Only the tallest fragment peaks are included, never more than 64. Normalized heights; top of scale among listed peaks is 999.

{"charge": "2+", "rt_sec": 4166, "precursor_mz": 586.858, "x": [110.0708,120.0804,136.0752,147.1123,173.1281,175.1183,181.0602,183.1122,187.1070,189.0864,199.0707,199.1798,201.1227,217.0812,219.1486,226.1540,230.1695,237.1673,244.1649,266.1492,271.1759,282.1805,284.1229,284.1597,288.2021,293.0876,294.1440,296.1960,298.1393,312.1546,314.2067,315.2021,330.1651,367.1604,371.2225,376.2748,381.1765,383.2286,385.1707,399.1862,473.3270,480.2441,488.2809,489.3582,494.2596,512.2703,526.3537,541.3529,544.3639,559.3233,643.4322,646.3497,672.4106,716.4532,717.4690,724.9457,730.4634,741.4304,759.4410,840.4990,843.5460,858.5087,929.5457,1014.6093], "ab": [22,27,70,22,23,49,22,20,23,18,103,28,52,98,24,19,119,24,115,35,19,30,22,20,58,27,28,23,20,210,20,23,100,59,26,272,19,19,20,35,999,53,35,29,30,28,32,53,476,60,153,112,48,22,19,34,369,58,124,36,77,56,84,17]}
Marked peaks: internal-SL-CO = 173.1281, internal-SL-H2O = 183.1122, internal-SV = 187.1070, a2+ = 189.0864, b2-H2O+ = 199.0707, internal-SL = 201.1227, b2+ = 217.0812, cleaved tag = 230.1695, internal-SLL-H2O = 296.1960, b3-H2O+ = 312.1546, internal-SLL = 314.2067, b3+ = 330.1651, y1+ = 376.2748, y2+ = 473.3270, b5-H2O+ = 512.2703, y3-H2O+ = 526.3537, y3+ = 544.3639, y4+ = 643.4322, y5+ = 730.4634, y6+ = 843.5460
Best candidate: ESLLSVAPK[TMT6plex]
Estimated confidence: 99%
Other candidates: n/a
PTMs: a TMT 6/10/11-plex tag on K9 | Monoisotopic mass: 1171.7015 Da | Intensity explained: 65% | Source protein: 4-aminobutyrate aminotransferase, mitochondrial (ABAT, A0ABI7WPM3) | Residues: 145-153 | Order taken from the database: E1-S2

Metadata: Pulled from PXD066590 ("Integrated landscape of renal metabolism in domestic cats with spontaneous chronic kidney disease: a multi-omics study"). organism=Felis catus. Recorded for this sample: material: kidney cortex. The digest was prepared with trypsin. Note that the instrument was Orbitrap Fusion Lumos.